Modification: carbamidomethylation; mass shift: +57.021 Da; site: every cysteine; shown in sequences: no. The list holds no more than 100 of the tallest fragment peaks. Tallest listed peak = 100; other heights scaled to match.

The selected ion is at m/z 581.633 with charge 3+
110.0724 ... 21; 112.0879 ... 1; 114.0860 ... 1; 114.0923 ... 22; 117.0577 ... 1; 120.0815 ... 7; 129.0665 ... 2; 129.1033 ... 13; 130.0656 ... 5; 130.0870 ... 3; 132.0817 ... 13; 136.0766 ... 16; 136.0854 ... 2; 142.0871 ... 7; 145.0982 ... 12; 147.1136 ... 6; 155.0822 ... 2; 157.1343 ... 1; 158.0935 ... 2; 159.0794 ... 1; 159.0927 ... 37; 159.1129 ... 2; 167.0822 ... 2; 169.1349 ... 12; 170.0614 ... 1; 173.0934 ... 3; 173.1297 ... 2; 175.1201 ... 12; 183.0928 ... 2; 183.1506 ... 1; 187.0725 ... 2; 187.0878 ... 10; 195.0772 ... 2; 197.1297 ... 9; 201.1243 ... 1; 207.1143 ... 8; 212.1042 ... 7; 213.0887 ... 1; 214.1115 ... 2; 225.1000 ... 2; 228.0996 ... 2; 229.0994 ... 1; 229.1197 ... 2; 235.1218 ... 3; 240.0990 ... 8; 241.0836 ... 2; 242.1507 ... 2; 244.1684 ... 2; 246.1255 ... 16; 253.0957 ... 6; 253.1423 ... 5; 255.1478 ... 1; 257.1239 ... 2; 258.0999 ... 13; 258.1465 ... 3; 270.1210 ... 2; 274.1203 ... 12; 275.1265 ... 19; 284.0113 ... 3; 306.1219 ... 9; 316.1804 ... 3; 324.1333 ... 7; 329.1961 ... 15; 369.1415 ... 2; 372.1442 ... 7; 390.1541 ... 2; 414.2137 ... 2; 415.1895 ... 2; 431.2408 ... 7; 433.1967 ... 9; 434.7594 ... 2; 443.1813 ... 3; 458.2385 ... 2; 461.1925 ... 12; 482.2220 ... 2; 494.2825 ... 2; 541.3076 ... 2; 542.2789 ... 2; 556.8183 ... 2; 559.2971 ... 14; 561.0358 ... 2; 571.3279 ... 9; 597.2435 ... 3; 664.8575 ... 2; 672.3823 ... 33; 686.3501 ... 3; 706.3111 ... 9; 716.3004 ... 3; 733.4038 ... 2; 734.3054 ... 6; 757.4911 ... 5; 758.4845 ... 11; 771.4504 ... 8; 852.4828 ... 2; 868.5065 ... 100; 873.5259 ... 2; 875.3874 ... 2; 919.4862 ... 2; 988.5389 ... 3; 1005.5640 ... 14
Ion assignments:
  175.1201 y1
  431.2408 y3
  559.2971 y4
  672.3823 y5
  771.4504 y6
  868.5065 y7
  434.7594 y7++
  1005.5640 y8
  142.0871 b1
  229.1197 b2
  875.3874 b7
  158.0935 y1-NH3
  414.2137 y3-NH3
  988.5389 y8-NH3
  114.0923 a1
  201.1243 a2
  169.1349 int(PV-CO)
  187.0725 int(AD)
  197.1297 int(PV)
  225.1000 int(DH-CO)
  235.1218 int(HP)
  242.1507 int(LQ)
  246.1255 int(SW-CO)
  253.0957 int(DH)
  257.1239 int(QQ)
  274.1203 int(SW)
  275.1265 int(HH)
  324.1333 int(ADH)
  390.1541 int(DHH)
  461.1925 int(ADHH)
  110.0724 imm. H
  112.0879 imm. R-NH3
  159.0927 imm. W
Interpretation: [+42.0106]-VSWADHHPVLQQQR
Match probability: 99%
Alternative assignments: none found
Monoisotopic mass: 1741.8649 Da | Explained intensity: 57% | Cleavages seen: 9 of 13 | Source protein: Polyunsaturated fatty acid lipoxygenase ALOX15B (ALOX15B, O15296) | Position in protein: 125-138 | Observed mass: 1741.877 Da

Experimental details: Sampled organism(s): Homo sapiens. Proteolytic enzyme: trypsin. Note that fragmentation was by HCD.